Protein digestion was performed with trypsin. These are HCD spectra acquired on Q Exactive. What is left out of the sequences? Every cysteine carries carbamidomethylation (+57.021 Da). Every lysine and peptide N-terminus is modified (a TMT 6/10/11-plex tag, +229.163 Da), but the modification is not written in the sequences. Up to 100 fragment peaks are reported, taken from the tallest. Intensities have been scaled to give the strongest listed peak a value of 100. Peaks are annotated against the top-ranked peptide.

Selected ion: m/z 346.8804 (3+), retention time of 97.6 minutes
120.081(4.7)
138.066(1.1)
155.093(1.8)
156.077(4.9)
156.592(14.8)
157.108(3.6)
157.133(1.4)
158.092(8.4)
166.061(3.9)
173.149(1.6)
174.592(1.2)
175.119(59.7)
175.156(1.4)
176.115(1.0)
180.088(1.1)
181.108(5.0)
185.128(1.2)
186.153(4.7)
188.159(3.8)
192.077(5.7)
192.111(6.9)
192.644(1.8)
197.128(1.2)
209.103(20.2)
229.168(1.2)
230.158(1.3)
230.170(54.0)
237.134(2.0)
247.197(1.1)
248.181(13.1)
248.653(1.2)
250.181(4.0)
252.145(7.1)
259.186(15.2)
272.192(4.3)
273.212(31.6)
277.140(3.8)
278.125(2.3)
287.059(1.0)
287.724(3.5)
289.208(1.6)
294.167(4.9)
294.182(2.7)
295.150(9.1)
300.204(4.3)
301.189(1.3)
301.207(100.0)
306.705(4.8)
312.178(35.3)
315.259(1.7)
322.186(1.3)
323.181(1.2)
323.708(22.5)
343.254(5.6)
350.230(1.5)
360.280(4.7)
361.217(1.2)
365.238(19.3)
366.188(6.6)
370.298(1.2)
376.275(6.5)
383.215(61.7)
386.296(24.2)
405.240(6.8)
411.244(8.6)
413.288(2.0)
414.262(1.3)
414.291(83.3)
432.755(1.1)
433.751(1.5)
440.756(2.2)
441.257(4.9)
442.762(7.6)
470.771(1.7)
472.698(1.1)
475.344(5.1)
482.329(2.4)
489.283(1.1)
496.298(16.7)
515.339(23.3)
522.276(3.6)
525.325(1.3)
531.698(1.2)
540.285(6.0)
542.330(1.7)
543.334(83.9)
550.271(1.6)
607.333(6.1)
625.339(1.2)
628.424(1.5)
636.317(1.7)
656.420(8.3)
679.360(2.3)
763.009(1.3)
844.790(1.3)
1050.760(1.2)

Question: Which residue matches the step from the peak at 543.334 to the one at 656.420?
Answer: The gap comes to 113.086. The residue that fits is leucine or isoleucine (L/I), residue mass 113.084.

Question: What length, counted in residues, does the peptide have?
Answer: Residues: 7.

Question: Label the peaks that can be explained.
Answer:
- y2++, 156.592
- y1-H2O, 157.108
- internal-LA-CO, 157.133
- y1-NH3, 158.092
- y1, 175.119
- internal-AH-CO, 181.108
- internal-LA, 185.128
- y3++, 192.111
- internal-AH, 209.103
- whole tag, 230.170
- y4++, 248.653
- a1, 273.212
- y2-H2O, 294.167
- y2-NH3, 295.150
- b1, 301.207
- y2, 312.178
- internal-LAH, 322.186
- y3-NH3, 366.188
- y3, 383.215
- a2, 386.296
- b2, 414.291
- y4, 496.298
- a3, 515.339
- b3-H2O, 525.325
- b3, 543.334
- y5-H2O, 607.333
- y5, 625.339
- a4, 628.424
- b4, 656.420

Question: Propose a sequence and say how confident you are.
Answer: ALELAHR
Match confidence: 0.99

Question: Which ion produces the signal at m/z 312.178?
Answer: m/z 312.178 is assigned as y2, that is, the last 2 residues (HR), charge 1+.